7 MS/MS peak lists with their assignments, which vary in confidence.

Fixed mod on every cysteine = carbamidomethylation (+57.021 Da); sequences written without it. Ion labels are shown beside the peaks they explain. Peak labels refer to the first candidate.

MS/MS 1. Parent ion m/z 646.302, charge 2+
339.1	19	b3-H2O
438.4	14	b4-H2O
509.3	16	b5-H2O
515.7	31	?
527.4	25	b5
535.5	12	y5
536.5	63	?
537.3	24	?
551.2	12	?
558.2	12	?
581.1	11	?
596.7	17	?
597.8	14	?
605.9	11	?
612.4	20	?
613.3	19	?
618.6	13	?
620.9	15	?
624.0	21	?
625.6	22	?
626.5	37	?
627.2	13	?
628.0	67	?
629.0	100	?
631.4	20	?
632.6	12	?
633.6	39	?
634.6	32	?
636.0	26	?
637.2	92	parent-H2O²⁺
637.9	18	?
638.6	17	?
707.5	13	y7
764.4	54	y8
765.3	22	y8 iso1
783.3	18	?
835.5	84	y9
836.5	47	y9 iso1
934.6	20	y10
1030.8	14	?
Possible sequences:
1) ENLVAGGDSASDR via the M+1 peak, probability 99%
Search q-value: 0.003

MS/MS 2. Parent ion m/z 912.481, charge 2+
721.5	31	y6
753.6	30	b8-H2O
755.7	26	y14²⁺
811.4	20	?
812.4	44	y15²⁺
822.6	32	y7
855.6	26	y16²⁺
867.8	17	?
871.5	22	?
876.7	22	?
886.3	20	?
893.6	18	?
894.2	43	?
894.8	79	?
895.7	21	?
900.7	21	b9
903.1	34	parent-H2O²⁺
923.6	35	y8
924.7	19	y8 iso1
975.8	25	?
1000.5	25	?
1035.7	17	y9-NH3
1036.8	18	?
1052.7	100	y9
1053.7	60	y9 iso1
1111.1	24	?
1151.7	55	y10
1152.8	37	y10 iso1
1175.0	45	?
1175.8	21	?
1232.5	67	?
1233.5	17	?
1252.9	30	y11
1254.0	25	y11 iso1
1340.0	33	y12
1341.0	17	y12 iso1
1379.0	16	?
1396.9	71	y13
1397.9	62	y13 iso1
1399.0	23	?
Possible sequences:
1) ISLIGSTVETTNMSELK via the M+1 peak, probability 99%
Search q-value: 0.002

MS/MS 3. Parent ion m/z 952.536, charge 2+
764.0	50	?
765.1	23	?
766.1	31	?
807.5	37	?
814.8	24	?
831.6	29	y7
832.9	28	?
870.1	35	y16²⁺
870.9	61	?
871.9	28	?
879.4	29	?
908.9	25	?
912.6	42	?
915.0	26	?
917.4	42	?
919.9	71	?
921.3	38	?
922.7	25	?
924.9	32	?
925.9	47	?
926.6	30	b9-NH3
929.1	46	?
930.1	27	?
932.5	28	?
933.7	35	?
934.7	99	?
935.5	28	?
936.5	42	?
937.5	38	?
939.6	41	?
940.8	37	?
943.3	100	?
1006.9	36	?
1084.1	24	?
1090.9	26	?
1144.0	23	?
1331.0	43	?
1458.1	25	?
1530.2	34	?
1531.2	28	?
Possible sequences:
1) YPIAEGQALKEELTIVK via the M+2 peak, probability 55%

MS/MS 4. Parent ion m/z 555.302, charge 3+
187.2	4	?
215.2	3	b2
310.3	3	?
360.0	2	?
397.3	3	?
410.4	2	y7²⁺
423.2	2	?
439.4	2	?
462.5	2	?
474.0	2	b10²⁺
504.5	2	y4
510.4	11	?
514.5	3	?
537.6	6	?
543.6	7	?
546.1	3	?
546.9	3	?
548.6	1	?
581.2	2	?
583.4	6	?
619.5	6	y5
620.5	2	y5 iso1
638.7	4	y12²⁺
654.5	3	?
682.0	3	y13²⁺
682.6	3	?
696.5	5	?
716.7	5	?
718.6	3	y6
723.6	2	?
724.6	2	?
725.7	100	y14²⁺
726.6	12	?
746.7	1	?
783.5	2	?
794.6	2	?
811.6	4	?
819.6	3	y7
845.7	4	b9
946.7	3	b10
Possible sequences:
1) TISSGGDKVTVDLKPF, probability 99%
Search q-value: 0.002

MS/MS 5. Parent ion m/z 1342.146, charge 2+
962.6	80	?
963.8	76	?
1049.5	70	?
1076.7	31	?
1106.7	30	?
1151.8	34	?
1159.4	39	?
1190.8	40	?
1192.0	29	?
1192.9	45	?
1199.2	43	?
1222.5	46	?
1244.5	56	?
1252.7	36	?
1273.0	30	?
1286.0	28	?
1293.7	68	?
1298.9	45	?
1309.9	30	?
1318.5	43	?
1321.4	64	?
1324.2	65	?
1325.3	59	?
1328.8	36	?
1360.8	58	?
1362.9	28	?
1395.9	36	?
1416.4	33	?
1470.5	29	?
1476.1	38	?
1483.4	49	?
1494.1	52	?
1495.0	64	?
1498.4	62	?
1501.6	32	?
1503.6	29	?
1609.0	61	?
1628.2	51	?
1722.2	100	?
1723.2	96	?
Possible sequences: unknown

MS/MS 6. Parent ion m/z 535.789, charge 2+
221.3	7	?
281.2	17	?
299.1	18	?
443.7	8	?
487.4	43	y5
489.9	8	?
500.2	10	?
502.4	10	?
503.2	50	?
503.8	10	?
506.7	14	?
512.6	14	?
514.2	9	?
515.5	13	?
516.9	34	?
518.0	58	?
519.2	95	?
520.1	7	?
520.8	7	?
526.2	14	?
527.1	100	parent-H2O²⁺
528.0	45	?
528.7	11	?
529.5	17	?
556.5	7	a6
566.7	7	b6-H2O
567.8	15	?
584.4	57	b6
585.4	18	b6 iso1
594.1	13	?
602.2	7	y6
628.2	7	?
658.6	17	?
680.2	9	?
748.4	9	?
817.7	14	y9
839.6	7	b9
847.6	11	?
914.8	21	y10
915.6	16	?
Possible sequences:
1) RPSGADLAAGR, probability 99%
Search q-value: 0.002

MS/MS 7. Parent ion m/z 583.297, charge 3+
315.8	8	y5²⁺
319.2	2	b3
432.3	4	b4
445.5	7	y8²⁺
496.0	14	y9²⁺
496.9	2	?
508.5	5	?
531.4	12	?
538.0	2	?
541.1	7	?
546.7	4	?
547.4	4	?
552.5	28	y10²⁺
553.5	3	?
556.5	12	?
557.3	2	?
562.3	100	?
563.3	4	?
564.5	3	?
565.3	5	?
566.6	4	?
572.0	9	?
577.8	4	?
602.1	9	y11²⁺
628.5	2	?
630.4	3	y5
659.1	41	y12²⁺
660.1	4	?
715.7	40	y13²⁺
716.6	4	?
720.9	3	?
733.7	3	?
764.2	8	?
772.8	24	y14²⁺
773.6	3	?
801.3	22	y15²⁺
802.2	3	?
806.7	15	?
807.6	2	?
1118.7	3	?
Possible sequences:
1) M(+15.99)GNINVLTGSN(+0.98)GEIRR, probability 95%
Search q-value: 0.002

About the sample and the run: The sample material stems from Selaginella moellendorffii. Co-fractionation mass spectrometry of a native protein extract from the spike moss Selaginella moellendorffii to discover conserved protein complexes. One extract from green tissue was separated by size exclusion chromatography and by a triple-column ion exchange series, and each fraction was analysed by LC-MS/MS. Digest: trypsin. Acquisition instrument: Orbitrap Fusion Lumos. Fragments were measured at unit resolution, so match them within 0.5 m/z.